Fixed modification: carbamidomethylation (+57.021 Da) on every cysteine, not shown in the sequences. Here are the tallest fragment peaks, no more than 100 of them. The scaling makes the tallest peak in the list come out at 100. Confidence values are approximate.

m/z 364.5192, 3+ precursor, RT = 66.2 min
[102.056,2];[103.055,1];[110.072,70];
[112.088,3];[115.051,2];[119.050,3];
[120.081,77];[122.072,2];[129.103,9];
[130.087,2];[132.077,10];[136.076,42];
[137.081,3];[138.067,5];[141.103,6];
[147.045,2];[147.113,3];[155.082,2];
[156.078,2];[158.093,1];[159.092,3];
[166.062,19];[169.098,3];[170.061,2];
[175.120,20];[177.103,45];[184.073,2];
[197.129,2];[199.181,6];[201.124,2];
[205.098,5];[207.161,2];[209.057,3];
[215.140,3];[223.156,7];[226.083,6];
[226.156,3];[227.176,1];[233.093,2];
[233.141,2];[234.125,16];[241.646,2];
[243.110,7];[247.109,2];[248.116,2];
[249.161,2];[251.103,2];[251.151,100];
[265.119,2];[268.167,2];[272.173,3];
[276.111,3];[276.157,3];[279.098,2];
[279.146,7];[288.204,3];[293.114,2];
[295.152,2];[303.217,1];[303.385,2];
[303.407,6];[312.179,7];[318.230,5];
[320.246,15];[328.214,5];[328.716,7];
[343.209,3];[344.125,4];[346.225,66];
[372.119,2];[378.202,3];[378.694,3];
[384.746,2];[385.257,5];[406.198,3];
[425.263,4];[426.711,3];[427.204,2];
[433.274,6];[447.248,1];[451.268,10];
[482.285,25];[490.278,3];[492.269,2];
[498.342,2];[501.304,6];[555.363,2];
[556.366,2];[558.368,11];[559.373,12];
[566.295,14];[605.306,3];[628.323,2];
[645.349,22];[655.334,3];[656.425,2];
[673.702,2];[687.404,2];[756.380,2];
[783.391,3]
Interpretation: GFNQYGLHR (90%)
Elemental formula: C49H70N16O13; Monoisotopic mass: 1090.5308 Da; Precursor mass error: +4.5 ppm; Bond coverage: 6 of 8; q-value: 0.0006; Species: Drosophila melanogaster
Fragment assignments: 110.072 Imm-H, 112.088 Imm-R-NH3, 120.081 Imm-F, 136.076 Imm-Y, 137.081 Imm-Y iso1, 158.093 y1-NH3, 175.120 y1, 177.103 a2, 205.098 b2, 241.646 y4++, 295.152 y2-NH3, 312.179 y2, 378.694 y6-NH3++, 425.263 y3, 482.285 y4, 628.323 y5-NH3, 645.349 y5, 756.380 y6-NH3

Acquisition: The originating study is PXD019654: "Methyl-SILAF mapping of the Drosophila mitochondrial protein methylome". The sample derives from Drosophila melanogaster. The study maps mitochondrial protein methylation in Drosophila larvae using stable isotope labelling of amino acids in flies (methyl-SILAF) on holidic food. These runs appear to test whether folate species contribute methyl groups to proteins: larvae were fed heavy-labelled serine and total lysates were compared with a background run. Cleavage enzyme: trypsin. Which fragmentation method? HCD.